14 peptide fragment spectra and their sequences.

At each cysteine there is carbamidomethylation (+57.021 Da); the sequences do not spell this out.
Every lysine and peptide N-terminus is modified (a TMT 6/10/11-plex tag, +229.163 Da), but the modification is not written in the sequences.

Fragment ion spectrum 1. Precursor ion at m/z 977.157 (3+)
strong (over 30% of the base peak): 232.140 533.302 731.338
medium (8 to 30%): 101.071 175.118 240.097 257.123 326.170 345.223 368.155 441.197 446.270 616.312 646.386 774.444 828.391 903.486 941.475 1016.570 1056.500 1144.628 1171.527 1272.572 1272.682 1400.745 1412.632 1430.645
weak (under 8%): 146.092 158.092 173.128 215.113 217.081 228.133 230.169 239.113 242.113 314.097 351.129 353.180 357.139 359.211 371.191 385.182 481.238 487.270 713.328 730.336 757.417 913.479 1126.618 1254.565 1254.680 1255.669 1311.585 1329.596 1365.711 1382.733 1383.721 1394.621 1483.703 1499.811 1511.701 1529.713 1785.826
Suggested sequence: EGAEDPLDDTGTVQQQLEQLSTIGR
Match confidence: very high, 99%
Could also be: none
Peak labels:
175.12  y1
232.14  y2
345.22  y3
446.27  y4
533.30  y5
646.39  y6
774.44  y7
903.49  y8
1016.57  y9
1144.63  y10
1272.68  y11
1400.75  y12
1499.81  y13
359.21  b1
487.27  b3
616.31  b4
731.34  b5
828.39  b6
941.48  b7
1056.50  b8
1171.53  b9
1272.57  b10
1329.60  b11
1430.65  b12
1529.71  b13
1785.83  b15
158.09  y1-NH3
215.11  y2-NH3
757.42  y7-NH3
1126.62  y10-H2O
1254.68  y11-H2O
1255.67  y11-NH3
1382.73  y12-H2O
1383.72  y12-NH3
713.33  b5-H2O
1254.57  b10-H2O
1311.59  b11-H2O
1412.63  b12-H2O
1511.70  b13-H2O
913.48  a7
217.08  internal DT
228.13  internal VQ
257.12  internal QQ
326.17  internal DPL
353.18  internal QLE-H2O
371.19  internal QLE
385.18  internal QQQ
441.20  internal DPLD
101.07  Imm-Q
230.17  cleaved tag

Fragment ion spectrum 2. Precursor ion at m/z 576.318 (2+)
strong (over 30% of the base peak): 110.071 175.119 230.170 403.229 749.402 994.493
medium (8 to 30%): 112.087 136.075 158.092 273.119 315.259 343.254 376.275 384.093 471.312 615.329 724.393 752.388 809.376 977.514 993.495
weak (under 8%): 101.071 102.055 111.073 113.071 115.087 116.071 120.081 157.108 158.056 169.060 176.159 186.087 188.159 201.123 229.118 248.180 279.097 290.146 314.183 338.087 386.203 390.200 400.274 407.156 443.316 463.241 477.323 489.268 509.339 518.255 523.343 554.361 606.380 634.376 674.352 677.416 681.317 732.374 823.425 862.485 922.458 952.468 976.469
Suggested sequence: LQYDIDR
Match confidence: very high, 99%
Could also be: none
Peak labels:
175.12  y1
290.15  y2
403.23  y3
518.26  y4
681.32  y5
809.38  y6
343.25  b1
471.31  b2
634.38  b3
749.40  b4
862.49  b5
977.51  b6
157.11  y1-H2O
158.09  y1-NH3
273.12  y2-NH3
386.20  y3-NH3
732.37  b4-NH3
315.26  a1
443.32  a2
606.38  a3
201.12  internal DI-CO
229.12  internal DI
279.10  internal YD
407.16  internal QYD
101.07  Imm-Q
112.09  Imm-R-NH3
136.08  Imm-Y
230.17  cleaved tag

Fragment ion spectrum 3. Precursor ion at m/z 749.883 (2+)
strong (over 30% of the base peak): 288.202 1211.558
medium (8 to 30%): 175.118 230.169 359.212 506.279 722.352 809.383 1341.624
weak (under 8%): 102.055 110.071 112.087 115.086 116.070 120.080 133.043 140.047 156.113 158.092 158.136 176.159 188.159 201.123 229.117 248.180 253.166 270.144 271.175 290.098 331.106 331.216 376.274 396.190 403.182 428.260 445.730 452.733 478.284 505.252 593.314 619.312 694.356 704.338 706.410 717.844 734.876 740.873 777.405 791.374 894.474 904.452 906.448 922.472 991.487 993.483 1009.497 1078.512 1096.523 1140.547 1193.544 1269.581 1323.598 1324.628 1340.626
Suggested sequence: EFSESLSSDIR
Match confidence: very high, 99%
Could also be: none
Peak labels:
175.12  y1
288.20  y2
777.41  y7
906.45  y8
993.48  y9
1140.55  y10
359.21  b1
506.28  b2
593.31  b3
722.35  b4
809.38  b5
922.47  b6
1009.50  b7
1096.52  b8
1211.56  b9
158.09  y1-NH3
271.18  y2-NH3
704.34  b4-H2O
791.37  b5-H2O
904.45  b6-H2O
991.49  b7-H2O
1078.51  b8-H2O
1193.54  b9-H2O
331.22  a1
478.28  a2
694.36  a4
894.47  a6
740.87  precursor-H2O++
201.12  internal SL
229.12  internal DI
290.10  internal SSD
403.18  internal LSSD
102.06  Imm-E
112.09  Imm-R-NH3
120.08  Imm-F
230.17  cleaved tag

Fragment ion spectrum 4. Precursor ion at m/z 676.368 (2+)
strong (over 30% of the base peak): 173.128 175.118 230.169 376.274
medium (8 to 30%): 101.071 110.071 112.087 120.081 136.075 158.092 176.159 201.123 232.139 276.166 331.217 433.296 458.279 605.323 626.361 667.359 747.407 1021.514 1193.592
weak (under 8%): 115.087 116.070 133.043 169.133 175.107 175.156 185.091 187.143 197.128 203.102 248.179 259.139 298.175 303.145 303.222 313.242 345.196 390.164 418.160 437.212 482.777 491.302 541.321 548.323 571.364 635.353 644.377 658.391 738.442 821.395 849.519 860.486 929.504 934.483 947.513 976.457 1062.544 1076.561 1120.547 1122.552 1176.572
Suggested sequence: TSLTDISETR
Match confidence: very high, 99%
Could also be: none
Peak labels:
175.12  y1
276.17  y2
605.32  y5
821.40  y7
934.48  y8
1021.51  y9
331.22  b1
747.41  b5
860.49  b6
947.51  b7
1076.56  b8
158.09  y1-NH3
259.14  y2-NH3
929.50  b7-H2O
303.22  a1
667.36  precursor-H2O++
112.09  Imm-R-NH3
230.17  cleaved tag

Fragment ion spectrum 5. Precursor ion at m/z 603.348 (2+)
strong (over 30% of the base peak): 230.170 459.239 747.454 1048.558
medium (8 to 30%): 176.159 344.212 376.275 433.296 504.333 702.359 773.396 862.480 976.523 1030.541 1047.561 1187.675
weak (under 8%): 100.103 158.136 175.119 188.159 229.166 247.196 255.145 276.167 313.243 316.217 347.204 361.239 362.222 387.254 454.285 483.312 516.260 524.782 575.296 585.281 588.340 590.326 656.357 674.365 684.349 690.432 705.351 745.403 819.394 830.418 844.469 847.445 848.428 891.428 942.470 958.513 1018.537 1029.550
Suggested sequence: NDGSVAGK
Match confidence: very high, 99%
Could also be: none
Peak labels:
376.28  y1
433.30  y2
504.33  y3
690.43  y5
747.45  y6
862.48  y7
344.21  b1
459.24  b2
516.26  b3
702.36  b5
773.40  b6
830.42  b7
844.47  y7-H2O
585.28  b4-H2O
684.35  b5-H2O
316.22  a1
674.37  a5
745.40  a6
230.17  cleaved tag

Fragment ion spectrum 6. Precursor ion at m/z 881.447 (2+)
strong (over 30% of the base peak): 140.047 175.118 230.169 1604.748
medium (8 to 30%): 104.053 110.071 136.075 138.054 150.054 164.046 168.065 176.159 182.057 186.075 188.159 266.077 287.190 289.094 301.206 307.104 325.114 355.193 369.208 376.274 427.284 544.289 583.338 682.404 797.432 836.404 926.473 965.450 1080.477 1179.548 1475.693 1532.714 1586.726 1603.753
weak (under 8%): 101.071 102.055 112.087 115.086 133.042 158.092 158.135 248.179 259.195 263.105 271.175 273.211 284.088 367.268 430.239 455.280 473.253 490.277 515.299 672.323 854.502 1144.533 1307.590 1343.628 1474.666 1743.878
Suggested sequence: GPAQVDEMSQAMIR
Match confidence: very high, 99%
Could also be: none
Peak labels:
175.12  y1
490.28  y4
836.40  y7
965.45  y8
1080.48  y9
1179.55  y10
1307.59  y11
1475.69  y13
287.19  b1
455.28  b3
583.34  b4
682.40  b5
797.43  b6
926.47  b7
1144.53  b9
1343.63  b11
1474.67  b12
158.09  y1-NH3
271.18  y2-NH3
473.25  y4-NH3
259.20  a1
427.28  a3
101.07  Imm-Q
102.06  Imm-E
104.05  Imm-M
112.09  Imm-R-NH3
230.17  cleaved tag

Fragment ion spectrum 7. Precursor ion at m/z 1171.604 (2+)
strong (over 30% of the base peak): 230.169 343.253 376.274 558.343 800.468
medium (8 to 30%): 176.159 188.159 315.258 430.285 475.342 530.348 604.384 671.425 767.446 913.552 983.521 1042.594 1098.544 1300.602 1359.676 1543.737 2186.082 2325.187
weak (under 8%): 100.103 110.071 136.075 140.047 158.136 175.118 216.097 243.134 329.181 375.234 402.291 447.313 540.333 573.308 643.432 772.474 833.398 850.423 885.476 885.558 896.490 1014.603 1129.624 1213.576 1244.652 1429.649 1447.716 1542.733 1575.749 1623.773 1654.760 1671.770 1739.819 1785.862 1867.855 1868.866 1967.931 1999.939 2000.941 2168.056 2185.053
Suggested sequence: ISQIELESDDSEYEVK
Match confidence: very high, 99%
Could also be: none
Peak labels:
376.27  y1
475.34  y2
604.38  y3
767.45  y4
896.49  y5
983.52  y6
1098.54  y7
1213.58  y8
1300.60  y9
1429.65  y10
1542.73  y11
1671.77  y12
1999.94  y15
343.25  b1
430.29  b2
558.34  b3
671.43  b4
800.47  b5
913.55  b6
1042.59  b7
1129.62  b8
1244.65  b9
1359.68  b10
1575.75  b12
1867.86  b14
1654.76  y12-NH3
540.33  b3-H2O
315.26  a1
402.29  a2
530.35  a3
643.43  a4
772.47  a5
885.56  a6
1014.60  a7
216.10  internal SQ
243.13  internal IE
329.18  internal SQI
136.08  Imm-Y
230.17  cleaved tag

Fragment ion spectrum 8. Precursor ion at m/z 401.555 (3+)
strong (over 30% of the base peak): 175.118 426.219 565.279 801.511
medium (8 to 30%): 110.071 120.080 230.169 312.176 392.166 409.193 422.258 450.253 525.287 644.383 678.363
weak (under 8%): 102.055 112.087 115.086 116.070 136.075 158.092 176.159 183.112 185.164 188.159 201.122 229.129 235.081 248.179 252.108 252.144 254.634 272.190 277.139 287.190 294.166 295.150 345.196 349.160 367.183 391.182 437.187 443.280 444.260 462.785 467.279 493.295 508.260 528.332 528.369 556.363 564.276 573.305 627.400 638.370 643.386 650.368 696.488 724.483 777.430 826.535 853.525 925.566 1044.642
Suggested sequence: GYDLVNHR
Match confidence: very high, 99%
Could also be: none
Peak labels:
175.12  y1
312.18  y2
426.22  y3
525.29  y4
638.37  y5
287.19  b1
450.25  b2
565.28  b3
678.36  b4
777.43  b5
158.09  y1-NH3
294.17  y2-H2O
295.15  y2-NH3
409.19  y3-NH3
508.26  y4-NH3
254.63  y4-NH3++
422.26  a2
650.37  a4
252.11  internal NH
110.07  Imm-H
112.09  Imm-R-NH3
136.08  Imm-Y
230.17  cleaved tag

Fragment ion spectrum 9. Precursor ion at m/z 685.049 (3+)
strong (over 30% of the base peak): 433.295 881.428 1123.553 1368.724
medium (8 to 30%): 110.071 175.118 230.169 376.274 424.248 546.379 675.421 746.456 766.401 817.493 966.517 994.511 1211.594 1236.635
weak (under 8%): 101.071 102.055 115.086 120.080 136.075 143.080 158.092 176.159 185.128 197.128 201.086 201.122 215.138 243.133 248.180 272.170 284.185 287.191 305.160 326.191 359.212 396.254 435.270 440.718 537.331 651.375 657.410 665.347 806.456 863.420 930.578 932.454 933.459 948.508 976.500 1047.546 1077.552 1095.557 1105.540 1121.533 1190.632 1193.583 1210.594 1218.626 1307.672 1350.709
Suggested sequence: GHLNDDLELAAEIGK
Match confidence: very high, 99%
Could also be: none
Peak labels:
376.27  y1
433.30  y2
546.38  y3
675.42  y4
746.46  y5
817.49  y6
930.58  y7
287.19  b1
424.25  b2
537.33  b3
651.38  b4
326.19  b4++
766.40  b5
881.43  b6
994.51  b7
1123.55  b8
1236.64  b9
1307.67  b10
657.41  y4-H2O
863.42  b6-H2O
976.50  b7-H2O
1105.54  b8-H2O
1218.63  b9-H2O
396.25  a2
966.52  a7
1095.56  a8
115.09  internal AA-CO
143.08  internal AA
185.13  internal LA
201.09  internal AE
215.14  internal LE-CO
243.13  internal LE
102.06  Imm-E
110.07  Imm-H
230.17  cleaved tag

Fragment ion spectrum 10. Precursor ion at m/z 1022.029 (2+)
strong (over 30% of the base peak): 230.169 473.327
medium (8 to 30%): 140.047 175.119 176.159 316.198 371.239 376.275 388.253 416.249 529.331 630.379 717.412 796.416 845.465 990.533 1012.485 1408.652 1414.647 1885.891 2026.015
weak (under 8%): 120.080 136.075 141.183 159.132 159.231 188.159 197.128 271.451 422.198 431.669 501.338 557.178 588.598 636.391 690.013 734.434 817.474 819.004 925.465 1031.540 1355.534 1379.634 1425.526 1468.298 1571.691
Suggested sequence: WLTSQWSECYPK
Match confidence: very high, 99%
Could also be: none
Peak labels:
376.28  y1
473.33  y2
636.39  y3
796.42  y4
925.47  y5
1012.49  y6
416.25  b1
529.33  b2
630.38  b3
717.41  b4
845.47  b5
1031.54  b6
388.25  a1
501.34  a2
817.47  a5
136.08  Imm-Y
230.17  cleaved tag

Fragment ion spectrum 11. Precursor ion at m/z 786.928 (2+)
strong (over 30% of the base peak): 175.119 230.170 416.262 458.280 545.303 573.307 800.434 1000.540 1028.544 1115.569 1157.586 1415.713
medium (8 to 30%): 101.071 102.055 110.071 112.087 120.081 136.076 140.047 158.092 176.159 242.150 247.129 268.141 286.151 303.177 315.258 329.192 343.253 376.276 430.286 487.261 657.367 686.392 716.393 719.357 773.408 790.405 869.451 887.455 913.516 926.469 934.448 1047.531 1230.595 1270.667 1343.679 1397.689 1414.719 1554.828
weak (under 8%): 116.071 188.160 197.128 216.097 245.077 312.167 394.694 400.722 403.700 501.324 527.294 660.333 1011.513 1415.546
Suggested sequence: LDDLNLDEIQR
Match confidence: very high, 99%
Could also be: none
Peak labels:
175.12  y1
303.18  y2
416.26  y3
545.30  y4
660.33  y5
773.41  y6
887.46  y7
1000.54  y8
1115.57  y9
1230.60  y10
343.25  b1
458.28  b2
573.31  b3
686.39  b4
800.43  b5
913.52  b6
1028.54  b7
1157.59  b8
1270.67  b9
158.09  y1-NH3
286.15  y2-NH3
527.29  y4-H2O
869.45  y7-H2O
1011.51  b7-NH3
315.26  a1
430.29  a2
242.15  internal IQ
245.08  internal DE
101.07  Imm-Q
102.06  Imm-E
112.09  Imm-R-NH3
230.17  cleaved tag

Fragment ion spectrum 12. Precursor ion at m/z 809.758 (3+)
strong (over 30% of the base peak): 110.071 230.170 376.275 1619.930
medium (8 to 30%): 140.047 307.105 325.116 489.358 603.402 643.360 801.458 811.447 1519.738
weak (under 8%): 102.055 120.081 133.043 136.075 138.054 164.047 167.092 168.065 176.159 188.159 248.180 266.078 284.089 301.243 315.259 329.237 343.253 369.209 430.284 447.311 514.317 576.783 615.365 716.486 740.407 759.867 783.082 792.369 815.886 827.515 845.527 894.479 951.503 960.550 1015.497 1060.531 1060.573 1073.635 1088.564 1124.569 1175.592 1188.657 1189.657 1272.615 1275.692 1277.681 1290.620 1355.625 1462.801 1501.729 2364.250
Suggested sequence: VANEPAM[Oxidation]GHSDLDELNLK
Match confidence: very high, 99%
Could also be: none
Peak labels:
376.28  y1
489.36  y2
603.40  y3
716.49  y4
845.53  y5
960.55  y6
1073.64  y7
1188.66  y8
1275.69  y9
329.24  b1
514.32  b3
643.36  b4
740.41  b5
811.45  b6
1015.50  b8
576.78  b9++
827.52  y5-H2O
894.48  b7-CH4SO
951.50  b8-CH4SO
1088.56  b9-CH4SO
1175.59  b10-CH4SO
1290.62  b11-CH4SO
301.24  a1
615.37  a4
102.06  Imm-E
110.07  Imm-H
230.17  cleaved tag

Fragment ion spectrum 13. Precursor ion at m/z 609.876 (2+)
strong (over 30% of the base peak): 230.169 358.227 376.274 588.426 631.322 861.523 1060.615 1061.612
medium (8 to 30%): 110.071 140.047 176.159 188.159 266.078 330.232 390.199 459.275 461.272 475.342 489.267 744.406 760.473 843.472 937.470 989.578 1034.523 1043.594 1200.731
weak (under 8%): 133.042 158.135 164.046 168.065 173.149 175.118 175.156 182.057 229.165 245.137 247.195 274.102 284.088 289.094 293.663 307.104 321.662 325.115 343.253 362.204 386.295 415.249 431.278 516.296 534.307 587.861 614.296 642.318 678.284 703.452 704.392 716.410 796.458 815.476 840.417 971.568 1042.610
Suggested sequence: QTGDIVK
Match confidence: very high, 99%
Could also be: none
Peak labels:
376.27  y1
475.34  y2
588.43  y3
703.45  y4
760.47  y5
861.52  y6
358.23  b1
459.28  b2
516.30  b3
631.32  b4
744.41  b5
843.47  b6
614.30  b4-NH3
330.23  a1
431.28  a2
716.41  a5
815.48  a6
274.10  internal TGD
230.17  cleaved tag

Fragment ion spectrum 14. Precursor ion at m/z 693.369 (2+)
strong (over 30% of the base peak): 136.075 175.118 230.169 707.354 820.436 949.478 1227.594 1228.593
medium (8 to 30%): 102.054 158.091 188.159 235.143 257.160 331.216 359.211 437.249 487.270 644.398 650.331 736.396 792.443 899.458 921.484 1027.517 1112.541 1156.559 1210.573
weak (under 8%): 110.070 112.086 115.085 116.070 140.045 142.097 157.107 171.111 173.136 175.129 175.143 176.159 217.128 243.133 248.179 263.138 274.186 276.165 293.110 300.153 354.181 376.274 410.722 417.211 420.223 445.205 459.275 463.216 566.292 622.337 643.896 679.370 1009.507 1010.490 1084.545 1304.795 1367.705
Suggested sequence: EQYGLEYVR
Match confidence: very high, 99%
Could also be: none
Peak labels:
175.12  y1
274.19  y2
437.25  y3
566.29  y4
679.37  y5
736.40  y6
899.46  y7
1027.52  y8
359.21  b1
487.27  b2
650.33  b3
707.35  b4
820.44  b5
949.48  b6
1112.54  b7
157.11  y1-H2O
158.09  y1-NH3
257.16  y2-NH3
420.22  y3-NH3
1009.51  y8-H2O
1010.49  y8-NH3
331.22  a1
459.28  a2
622.34  a3
792.44  a5
921.48  a6
1084.55  a7
171.11  internal GL
235.14  internal YV-CO
243.13  internal LE
263.14  internal YV
293.11  internal EY
300.15  internal GLE
463.22  internal YGLE
102.05  Imm-E
112.09  Imm-R-NH3
136.08  Imm-Y
230.17  cleaved tag

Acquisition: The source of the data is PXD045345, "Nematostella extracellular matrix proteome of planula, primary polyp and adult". The sample derives from Nematostella vectensis. Protease: trypsin. Measured on Q Exactive.